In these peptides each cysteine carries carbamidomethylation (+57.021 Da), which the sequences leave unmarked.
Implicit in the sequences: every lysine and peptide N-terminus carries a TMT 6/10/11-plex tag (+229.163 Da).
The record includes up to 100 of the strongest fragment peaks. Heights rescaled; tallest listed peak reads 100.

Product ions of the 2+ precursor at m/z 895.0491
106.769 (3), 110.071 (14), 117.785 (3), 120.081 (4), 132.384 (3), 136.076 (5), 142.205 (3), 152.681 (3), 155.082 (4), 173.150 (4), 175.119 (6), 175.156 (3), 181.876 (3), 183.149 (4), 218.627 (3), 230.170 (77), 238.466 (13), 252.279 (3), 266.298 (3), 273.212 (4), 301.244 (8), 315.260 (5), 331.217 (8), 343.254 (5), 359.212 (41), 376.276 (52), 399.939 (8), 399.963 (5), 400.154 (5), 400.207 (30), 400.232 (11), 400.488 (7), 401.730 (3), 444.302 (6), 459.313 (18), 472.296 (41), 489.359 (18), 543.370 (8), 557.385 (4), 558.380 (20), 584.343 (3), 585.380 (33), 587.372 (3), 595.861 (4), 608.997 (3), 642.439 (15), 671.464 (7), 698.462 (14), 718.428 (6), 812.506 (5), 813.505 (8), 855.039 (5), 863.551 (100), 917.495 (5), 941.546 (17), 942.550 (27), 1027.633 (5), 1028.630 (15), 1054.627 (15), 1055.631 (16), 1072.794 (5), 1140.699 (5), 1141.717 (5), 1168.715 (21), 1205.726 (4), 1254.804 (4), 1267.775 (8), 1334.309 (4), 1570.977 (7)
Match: ELIINEILVM(ox)K
Match confidence: 99%
Modifications: oxidation on M10
Elemental formula: C76[13C]8H147N15[15N]2O22S
Precursor error: +0.0 ppm
Share of listed intensity explained: 46%
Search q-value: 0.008
Species: Rattus norvegicus
Fragment assignments:
- 230.17: whole tag
- 331.22: a1
- 359.21: b1
- 376.28: y1
- 444.30: a2
- 459.31: y2-CH4SO
- 472.30: b2
- 557.39: a3
- 558.38: y3-CH4SO
- 585.38: b3
- 671.46: y4-CH4SO
- 698.46: b4
- 718.43: y4-NH3
- 812.51: b5
- 941.55: b6
- 1027.63: y7-CH4SO
- 1054.63: b7
- 1055.63: b7 iso1

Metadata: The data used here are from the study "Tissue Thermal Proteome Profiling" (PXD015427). Species: Rattus norvegicus. Cleavage enzyme: trypsin. Acquired on Q Exactive with HCD.